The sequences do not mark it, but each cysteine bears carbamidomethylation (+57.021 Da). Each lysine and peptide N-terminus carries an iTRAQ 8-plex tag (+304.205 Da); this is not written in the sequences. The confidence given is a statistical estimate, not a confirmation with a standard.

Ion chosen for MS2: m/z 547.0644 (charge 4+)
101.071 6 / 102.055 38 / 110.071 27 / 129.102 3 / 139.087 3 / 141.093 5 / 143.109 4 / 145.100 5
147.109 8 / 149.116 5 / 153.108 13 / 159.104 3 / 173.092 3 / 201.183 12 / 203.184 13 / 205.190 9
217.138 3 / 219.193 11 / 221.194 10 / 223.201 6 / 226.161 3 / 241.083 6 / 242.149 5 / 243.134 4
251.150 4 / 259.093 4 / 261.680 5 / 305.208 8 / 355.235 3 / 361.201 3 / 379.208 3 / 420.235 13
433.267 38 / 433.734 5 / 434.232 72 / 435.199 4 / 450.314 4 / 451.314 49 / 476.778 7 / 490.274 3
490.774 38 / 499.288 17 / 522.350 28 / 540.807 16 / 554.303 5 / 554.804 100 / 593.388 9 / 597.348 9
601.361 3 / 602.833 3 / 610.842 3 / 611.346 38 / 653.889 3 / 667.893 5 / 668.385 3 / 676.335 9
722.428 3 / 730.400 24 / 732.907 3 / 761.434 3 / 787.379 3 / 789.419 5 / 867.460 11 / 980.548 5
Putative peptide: QPAEHLQLLEEAAK, 99%
PTMs: only the fixed ones | Calculated monoisotopic mass: 2184.2364 Da | Mass error: -3.6 ppm | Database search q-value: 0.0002 | Stretches of unproven order: P2-A3
Assigned peaks: imm. Q (101.071); imm. E (102.055); imm. H (110.071); y1++ (226.161); EE-H2O internal (241.083); LQ internal (242.149); LE internal (243.134); HL internal (251.150); EE internal (259.093); y2++ (261.680); cleaved tag (305.208); HLQ internal (379.208); b1+ (433.267); b5++ (434.232); PAEH internal (435.199); y1+ (451.314); b6++ (490.774); y2+ (522.350); b7++ (554.804); y3+ (593.388); b3+ (601.361); b8-NH3++ (602.833); b8++ (611.346); b9++ (667.893); PAEHLQ internal (676.335); y4+ (722.428); b4+ (730.400); b5+ (867.460); b6+ (980.548)

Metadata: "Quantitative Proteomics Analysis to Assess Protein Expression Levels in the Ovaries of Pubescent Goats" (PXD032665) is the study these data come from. The sample analysed here came from Capra hircus. Sample conditions: strain: Anhui white goat; material: ovary; itraq mix: prepubertal and pubertal ovaries. For digestion, trypsin was used. Instrument = Q Exactive HF.